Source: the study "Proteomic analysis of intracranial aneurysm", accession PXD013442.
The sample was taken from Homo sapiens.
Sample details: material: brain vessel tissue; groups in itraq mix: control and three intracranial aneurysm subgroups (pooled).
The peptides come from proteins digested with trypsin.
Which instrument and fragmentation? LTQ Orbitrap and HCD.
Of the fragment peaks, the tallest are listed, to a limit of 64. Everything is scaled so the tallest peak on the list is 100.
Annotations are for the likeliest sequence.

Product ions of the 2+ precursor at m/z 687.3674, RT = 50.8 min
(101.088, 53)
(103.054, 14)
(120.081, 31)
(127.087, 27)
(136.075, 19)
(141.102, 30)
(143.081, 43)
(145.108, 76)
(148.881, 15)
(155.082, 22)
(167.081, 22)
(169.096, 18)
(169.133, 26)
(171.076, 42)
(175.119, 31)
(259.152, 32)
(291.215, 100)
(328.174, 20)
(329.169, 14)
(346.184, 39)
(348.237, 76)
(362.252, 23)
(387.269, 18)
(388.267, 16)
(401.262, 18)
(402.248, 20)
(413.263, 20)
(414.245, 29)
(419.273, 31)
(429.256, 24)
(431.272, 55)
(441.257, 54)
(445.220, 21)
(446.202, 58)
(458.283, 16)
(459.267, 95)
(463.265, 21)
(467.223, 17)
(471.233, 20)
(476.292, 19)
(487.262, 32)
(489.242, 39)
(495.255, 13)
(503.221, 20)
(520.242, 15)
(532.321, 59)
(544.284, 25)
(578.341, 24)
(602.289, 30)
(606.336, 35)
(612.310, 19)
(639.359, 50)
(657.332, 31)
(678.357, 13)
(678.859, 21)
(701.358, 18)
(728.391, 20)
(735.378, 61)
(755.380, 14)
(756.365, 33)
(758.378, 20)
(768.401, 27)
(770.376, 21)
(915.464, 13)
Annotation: 291.215 = y(1), 459.267 = b(4), 145.108 = intact tag, 348.237 = y(2), 735.378 = b(6), 431.272 = a(4), 441.257 = b(4)-H2O, 639.359 = y(4), 606.336 = b(5), 120.081 = immonium F, 768.401 = y(5), 578.341 = a(5), 678.859 = precursor-NH3++, 402.248 = b(3), 476.292 = y(3), 136.075 = immonium Y, 458.283 = y(3)-H2O, 915.464 = y(6), 678.357 = precursor-H2O++
Peptide candidates: {"[iTRAQ4plex]-SAVGFEYQGK[iTRAQ4plex]": "99%"}
PTMs: an iTRAQ 4-plex tag on the N-terminus and an iTRAQ 4-plex tag on K10 | Formula: C57[13C]6H96N14[15N]2O18 | Theoretical neutral mass: 1372.7231 Da | Bonds covered: 7 of 9 | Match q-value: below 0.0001 | Protein's organism: Homo sapiens | Neutral mass: 1372.720 Da | Residues the ladder does not order: S1-V3